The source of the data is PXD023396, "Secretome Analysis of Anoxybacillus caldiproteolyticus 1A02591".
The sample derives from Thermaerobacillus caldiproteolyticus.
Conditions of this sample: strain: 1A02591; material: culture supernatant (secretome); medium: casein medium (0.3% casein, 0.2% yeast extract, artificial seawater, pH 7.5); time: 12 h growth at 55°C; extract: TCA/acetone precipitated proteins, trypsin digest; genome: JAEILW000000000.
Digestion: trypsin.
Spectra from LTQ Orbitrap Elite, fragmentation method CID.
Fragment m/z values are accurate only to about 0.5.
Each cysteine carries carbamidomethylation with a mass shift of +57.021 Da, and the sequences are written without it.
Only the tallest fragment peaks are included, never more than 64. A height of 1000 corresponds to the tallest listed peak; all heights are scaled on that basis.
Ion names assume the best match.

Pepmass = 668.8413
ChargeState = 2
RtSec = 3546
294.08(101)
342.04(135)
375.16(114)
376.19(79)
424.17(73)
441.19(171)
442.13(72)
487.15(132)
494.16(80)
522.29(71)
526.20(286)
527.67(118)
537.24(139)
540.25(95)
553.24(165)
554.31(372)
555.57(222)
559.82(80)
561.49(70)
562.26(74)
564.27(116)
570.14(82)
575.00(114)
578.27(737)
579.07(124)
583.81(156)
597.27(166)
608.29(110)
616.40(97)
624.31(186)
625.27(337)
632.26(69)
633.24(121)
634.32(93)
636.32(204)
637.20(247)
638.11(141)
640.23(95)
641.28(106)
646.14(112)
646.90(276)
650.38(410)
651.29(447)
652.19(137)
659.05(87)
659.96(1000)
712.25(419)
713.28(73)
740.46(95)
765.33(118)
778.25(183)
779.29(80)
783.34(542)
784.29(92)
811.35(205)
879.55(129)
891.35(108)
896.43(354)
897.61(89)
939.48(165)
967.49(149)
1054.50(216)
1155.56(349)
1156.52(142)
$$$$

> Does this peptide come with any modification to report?
No, there is none to report.

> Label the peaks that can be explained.
m/z 526.20: y4
m/z 597.27: y5
m/z 712.25: y6
m/z 783.34: y7
m/z 896.43: y8
m/z 967.49: y9
m/z 583.81: y11^2+
m/z 633.24: y12^2+
m/z 441.19: b5
m/z 554.31: b6
m/z 625.27: b7
m/z 740.46: b8
m/z 811.35: b9
m/z 939.48: b10
m/z 1054.50: b11
m/z 1155.56: b12
m/z 578.27: b12^2+
m/z 765.33: y7-H2O
m/z 424.17: b5-NH3
m/z 537.24: b6-NH3
m/z 608.29: b7-NH3
m/z 659.96: p-H2O^2+
m/z 713.28: y6 isotope
m/z 784.29: y7 isotope
m/z 897.61: y8 isotope
m/z 1156.52: b12 isotope

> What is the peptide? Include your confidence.
AVAQALADAKDTY
Confidence: very high
Next best: n/a

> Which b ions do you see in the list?
b5, b6, b7, b8, b9, b10, b11 and b12.

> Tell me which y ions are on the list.
y4, y5, y6, y7, y8, y9, y11 and y12.

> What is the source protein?
Phosphoglycerate kinase (pgk, A0A7W0C0J8), residues 333 to 345.